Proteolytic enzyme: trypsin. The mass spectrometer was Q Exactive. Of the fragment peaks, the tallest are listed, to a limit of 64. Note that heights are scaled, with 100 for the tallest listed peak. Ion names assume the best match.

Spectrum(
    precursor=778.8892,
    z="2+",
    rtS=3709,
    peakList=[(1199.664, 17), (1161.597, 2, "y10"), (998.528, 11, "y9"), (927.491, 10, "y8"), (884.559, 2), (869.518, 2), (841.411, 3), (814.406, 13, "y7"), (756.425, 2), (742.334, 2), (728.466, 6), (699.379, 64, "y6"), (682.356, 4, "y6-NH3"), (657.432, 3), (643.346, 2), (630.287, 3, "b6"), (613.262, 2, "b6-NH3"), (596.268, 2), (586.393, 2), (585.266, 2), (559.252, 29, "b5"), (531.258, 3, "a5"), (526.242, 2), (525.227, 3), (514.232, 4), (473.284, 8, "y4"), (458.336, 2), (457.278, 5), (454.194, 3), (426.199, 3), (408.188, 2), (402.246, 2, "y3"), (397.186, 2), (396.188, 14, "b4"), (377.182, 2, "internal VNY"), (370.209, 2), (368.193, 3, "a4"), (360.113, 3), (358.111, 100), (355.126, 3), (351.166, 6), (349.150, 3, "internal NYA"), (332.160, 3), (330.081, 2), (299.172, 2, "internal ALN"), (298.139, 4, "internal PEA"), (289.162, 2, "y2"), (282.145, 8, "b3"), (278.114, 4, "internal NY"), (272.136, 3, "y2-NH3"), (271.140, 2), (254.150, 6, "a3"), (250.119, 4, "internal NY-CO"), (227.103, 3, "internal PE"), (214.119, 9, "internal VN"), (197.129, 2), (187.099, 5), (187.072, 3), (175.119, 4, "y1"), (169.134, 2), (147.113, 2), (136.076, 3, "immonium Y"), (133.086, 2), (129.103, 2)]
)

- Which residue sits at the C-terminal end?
  R, that is, arginine.

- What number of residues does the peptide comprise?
  The peptide is 14 residues long.

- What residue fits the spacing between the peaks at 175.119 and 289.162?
  Spacing 114.043 -> asparagine (N), residue mass 114.043.

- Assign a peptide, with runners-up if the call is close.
  (-17.03)-QAVNYAIDPEALNR
Estimated confidence: 0.99

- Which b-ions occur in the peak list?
  b3, b4, b5 and b6.

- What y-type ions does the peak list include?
  y1, y2, y3, y4, y6, y7, y8, y9 and y10.

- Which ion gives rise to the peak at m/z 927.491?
  Ion: y8. m/z: 927.491. Corresponds to the last 8 residues (IDPEALNR), charge 1+.

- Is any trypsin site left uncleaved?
  Zero missed sites.